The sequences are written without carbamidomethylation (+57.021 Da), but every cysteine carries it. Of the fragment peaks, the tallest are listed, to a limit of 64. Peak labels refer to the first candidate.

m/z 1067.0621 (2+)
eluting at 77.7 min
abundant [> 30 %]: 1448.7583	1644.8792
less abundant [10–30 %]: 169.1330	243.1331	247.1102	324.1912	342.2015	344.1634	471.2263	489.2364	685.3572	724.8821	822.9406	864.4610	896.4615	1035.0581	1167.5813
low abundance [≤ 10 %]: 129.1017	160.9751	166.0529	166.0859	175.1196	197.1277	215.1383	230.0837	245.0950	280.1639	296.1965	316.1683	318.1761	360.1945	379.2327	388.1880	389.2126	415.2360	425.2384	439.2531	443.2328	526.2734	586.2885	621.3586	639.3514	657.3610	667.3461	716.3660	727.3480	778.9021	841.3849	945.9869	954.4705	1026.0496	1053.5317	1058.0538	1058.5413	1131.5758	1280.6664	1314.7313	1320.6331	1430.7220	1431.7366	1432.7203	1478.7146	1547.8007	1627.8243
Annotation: y3 +GNK (318.1761); y4 +A (389.2126); y5 +H (526.2734); y8 +GGS (727.3480); y9 +N (841.3849); y10 +I (954.4705); y11 +V (1053.5317); y12 +N (1167.5813); y13 +L (1280.6664); y15 +PA (1448.7583); y15++ (724.8821); y17 +PV (1644.8792); y17++ (822.9406); y18++ +M[Oxidation] (896.4615); y19++ +V (945.9869); b2 +EL (243.1331); b3 +V (342.2015); b4 +M[Oxidation] (489.2364); b5 +P (586.2885); b6 +V (685.3572); y1-H2O (129.1017); y15-NH3 (1431.7366); y15-NH3++ (716.3660); y18-CH4SO++ (864.4610); b3-H2O (324.1912); b4-CH4SO (425.2384); b4-H2O (471.2263); b6-CH4SO (621.3586); b6-H2O (667.3461); a2 (215.1383); a6 (657.3610); parent-CH4SO++ (1035.0581); parent-H2O++ (1058.0538); parent-NH3++ (1058.5413); int(PV-CO) (169.1330); int(PV) (197.1277); int(M[Oxidation]P) (245.0950); int(VM[Oxidation]) (247.1102); int(VM[Oxidation]P) (344.1634); int(LVM[Oxidation]) (360.1945); int(VM[Oxidation]PV) (443.2328)
Candidates, best first:
  ELVM[Oxidation]PVPALNVINGGSHAGNK 0.99
Mods: oxidation on M4; Error: +2.3 ppm; Source protein: phosphopyruvate hydratase (AXG93_2839s1230, A0A176VEL9); Species: Marchantia polymorpha; Measured neutral mass: 2132.110 Da

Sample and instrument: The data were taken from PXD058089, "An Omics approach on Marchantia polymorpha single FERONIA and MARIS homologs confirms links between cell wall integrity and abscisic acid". Sample source (organism): Marchantia polymorpha. Sample conditions: run type: fraction series; material: thallus with rhizoids; pooled conditions: Tak-1, Tak-2, Mpfer-1, Mpmri-1; extract: strong cation exchange fractionation; fraction: SCX fraction 7. Proteolysis was carried out with trypsin. Acquisition: HCD on Q Exactive Plus.